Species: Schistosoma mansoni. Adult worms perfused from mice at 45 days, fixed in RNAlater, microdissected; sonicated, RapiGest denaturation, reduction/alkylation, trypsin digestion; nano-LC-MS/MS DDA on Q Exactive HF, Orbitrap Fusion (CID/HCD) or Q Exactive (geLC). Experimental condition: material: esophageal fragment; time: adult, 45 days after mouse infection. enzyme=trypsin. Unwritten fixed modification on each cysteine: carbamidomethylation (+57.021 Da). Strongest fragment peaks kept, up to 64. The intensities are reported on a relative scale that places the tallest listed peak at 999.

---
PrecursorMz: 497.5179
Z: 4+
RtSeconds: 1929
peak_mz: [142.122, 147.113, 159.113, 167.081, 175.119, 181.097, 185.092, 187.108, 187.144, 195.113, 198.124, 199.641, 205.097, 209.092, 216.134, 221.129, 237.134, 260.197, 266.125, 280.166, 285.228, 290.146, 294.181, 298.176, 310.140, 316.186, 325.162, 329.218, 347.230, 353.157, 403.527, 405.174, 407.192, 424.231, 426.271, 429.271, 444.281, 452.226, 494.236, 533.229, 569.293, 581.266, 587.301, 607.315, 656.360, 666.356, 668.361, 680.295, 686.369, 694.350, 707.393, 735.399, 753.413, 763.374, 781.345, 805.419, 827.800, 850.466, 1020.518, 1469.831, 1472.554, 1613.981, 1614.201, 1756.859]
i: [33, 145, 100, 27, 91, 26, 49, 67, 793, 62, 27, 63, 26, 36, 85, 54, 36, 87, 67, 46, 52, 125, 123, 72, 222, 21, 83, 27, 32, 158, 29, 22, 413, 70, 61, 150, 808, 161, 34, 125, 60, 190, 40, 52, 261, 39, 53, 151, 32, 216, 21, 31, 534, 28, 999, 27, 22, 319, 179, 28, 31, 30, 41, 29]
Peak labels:
mz,ion
147.113,y1
260.197,y2
347.230,y3
444.281,y4
656.360,y6
753.413,y7
850.466,y8
187.108,b2
452.226,b5
569.293,b11²⁺
666.356,b13²⁺
329.218,y3-H2O
426.271,y4-H2O
735.399,y7-H2O
159.113,a2
216.134,a3
424.231,a5
266.125,int(GAH)
280.166,int(PSI-H2O)
298.176,int(PSI)
310.140,int(PPD)
353.157,int(SGAH)
407.192,int(PPPD)
Hits:
1) VSGAHVEISKEPPPDPSIK (99%)
Theoretical neutral mass: 1986.0422 Da; Intensity explained: 48%; Bonds covered: 9 of 18; Observed mass: 1986.042 Da; Order not shown by the fragments: V1-S2, G3-H5, V6-E11, P14-D15
Probable second peptide in the scan: TITFQDDR/2 at m/z 498.24, with y1 175.119, y2 290.146, b3 316.186, y3 405.174, y4 533.229, y5 680.295, y6 781.345